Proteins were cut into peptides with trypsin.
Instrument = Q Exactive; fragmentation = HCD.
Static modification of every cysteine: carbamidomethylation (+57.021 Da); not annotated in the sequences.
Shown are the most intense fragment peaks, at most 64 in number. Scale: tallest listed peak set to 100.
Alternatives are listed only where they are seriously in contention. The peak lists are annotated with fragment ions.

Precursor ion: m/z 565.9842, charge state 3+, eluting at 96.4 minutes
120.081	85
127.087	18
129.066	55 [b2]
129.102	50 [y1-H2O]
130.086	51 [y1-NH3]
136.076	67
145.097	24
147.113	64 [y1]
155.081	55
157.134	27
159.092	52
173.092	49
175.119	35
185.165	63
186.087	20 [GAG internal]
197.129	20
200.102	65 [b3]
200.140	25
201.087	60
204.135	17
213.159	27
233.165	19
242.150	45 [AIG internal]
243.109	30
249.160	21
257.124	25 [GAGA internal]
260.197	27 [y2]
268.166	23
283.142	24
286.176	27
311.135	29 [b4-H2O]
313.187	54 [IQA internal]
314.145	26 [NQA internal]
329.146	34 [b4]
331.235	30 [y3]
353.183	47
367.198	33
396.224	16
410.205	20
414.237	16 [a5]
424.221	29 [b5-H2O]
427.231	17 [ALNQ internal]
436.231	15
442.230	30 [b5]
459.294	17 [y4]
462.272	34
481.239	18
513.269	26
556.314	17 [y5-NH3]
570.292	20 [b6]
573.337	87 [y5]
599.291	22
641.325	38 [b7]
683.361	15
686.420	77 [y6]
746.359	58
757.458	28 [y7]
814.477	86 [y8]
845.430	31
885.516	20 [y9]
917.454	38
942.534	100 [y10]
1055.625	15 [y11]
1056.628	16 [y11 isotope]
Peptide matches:
* GAAEIQAIGAGALNQAIK 0.99
Elemental formula: C73H126N22O24 | Mass error: -0.4 ppm | Share of listed intensity explained: 51% | Bond coverage: 16 of 17 | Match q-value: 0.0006 | Precursor neutral mass: 1694.931 Da